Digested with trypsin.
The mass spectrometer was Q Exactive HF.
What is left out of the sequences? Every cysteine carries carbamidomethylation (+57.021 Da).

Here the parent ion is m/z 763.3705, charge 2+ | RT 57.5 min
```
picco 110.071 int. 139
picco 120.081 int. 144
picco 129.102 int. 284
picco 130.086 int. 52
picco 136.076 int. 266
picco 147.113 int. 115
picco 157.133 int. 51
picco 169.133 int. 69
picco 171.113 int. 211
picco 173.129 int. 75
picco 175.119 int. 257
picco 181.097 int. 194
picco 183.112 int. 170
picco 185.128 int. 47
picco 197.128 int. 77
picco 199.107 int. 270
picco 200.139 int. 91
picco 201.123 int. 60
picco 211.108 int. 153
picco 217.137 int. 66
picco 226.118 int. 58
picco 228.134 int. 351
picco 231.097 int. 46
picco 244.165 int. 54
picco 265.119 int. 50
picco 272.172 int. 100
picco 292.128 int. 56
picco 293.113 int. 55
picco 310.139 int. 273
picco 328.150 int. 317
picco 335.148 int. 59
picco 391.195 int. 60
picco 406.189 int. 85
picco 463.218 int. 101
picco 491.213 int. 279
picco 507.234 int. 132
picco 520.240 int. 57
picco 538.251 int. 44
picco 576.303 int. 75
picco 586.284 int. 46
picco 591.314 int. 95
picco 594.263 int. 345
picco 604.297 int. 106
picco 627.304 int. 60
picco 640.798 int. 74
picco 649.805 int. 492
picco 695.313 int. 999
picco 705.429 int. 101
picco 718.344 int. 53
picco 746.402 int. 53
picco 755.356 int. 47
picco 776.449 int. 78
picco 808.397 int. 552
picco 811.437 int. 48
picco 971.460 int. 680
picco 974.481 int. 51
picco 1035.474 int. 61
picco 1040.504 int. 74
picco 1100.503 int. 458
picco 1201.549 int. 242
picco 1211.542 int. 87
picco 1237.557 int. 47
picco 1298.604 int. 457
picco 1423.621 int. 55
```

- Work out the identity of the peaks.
  imm(Y) at 136.076, int PT-CO at 171.113, y1 at 175.119, int PT-H2O at 181.097, int PT at 199.107, a2 at 200.139, b2-NH3 at 211.108, b2 at 228.134, int TE at 231.097, int EY-CO at 265.119, int EY at 293.113, int PTE-H2O at 310.139, int PTE at 328.150, y2 at 335.148, y3 at 406.189, int PTEY at 491.213, y4 at 507.234, b5-NH3 at 538.251, y5 at 594.263, int PTEYI at 604.297, y11-H2O++ at 640.798, y11++ at 649.805, y6 at 695.313, b6 at 718.344, y7 at 808.397, y8 at 971.460, y9 at 1100.503, y10 at 1201.549, y11 at 1298.604

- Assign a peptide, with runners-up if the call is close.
  1) LNPTEYITSTACR (high)

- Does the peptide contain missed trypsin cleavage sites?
  The peptide contains none.

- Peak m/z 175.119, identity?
  Ion: y1. m/z: 175.119. Corresponds to the last residue (R), charge 1+.

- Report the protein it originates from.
  SWI/SNF complex subunit SMARCC2 (A0A7M7H7W5), residues 499 to 511.